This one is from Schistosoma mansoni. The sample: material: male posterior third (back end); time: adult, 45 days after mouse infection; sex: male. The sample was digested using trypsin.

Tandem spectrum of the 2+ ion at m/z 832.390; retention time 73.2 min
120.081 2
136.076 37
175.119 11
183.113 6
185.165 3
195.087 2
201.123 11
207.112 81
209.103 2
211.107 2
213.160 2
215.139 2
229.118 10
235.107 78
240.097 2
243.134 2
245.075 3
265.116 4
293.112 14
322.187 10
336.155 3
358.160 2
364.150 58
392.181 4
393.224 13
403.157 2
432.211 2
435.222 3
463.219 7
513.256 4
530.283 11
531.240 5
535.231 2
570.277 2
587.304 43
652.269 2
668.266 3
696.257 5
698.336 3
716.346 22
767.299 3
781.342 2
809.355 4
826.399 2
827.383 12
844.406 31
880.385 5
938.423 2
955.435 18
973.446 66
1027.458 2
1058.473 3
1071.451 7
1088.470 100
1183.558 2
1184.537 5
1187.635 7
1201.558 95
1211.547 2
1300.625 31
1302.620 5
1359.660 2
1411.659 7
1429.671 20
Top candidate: AYEVLDEQEGHAFR
Confidence in the match: 0.99
Modifications: none
Monoisotopic mass: 1662.7638 Da
Explained intensity: 93%
Residues whose order the peaks leave open: A1-Y2
Ion assignments: 120.081 Imm-F | 136.076 Imm-Y | 175.119 y1 | 185.165 internal VL-CO | 195.087 internal GH | 201.123 internal EV-CO | 207.112 a2 | 209.103 internal HA | 211.107 internal EV-H2O | 213.160 internal VL | 229.118 internal EV | 235.107 b2 | 245.075 internal DE | 265.116 internal YE-CO | 293.112 internal YE | 322.187 y2 | 336.155 a3 | 358.160 internal LDE | 364.150 b3 | 392.181 internal YEV | 393.224 y3 | 435.222 a4 | 463.219 b4 | 513.256 y4-NH3 | 530.283 y4 | 570.277 y5-NH3 | 587.304 y5 | 698.336 y6-H2O | 716.346 y6 | 826.399 y7-H2O | 827.383 y7-NH3 | 844.406 y7 | 955.435 y8-H2O | 973.446 y8 | 1071.451 y9-NH3 | 1088.470 y9 | 1183.558 y10-H2O | 1184.537 y10-NH3 | 1201.558 y10 | 1300.625 y11 | 1411.659 y12-H2O | 1429.671 y12